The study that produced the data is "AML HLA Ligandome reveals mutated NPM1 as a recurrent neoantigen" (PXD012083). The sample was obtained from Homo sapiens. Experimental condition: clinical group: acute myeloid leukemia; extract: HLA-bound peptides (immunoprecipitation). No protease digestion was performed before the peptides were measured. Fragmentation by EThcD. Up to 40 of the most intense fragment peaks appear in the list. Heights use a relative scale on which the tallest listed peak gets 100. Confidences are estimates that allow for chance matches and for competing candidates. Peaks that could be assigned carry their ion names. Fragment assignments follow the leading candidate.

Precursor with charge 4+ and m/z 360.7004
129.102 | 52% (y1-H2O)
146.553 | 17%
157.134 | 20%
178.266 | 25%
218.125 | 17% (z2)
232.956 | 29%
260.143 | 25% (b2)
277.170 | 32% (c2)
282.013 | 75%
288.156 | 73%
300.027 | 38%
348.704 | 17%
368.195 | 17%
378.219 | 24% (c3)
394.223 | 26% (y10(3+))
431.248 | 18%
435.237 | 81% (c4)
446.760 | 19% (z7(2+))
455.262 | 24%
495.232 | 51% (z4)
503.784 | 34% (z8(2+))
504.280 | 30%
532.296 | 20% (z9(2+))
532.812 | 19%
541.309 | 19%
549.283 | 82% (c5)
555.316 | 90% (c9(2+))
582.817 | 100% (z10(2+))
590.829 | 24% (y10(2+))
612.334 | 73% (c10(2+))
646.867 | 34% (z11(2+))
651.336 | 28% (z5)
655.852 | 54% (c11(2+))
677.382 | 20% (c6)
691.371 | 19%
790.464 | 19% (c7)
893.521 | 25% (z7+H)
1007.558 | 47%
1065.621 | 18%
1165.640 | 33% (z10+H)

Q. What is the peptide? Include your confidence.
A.
1) MKTGNKIRYNSK | near certain, 99%

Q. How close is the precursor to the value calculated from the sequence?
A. Theory gives m/z 360.7001; the error is then +0.7 ppm.

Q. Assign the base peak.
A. That peak, m/z 582.817, is z10(2+): the last 10 residues (TGNKIRYNSK), charge 2+.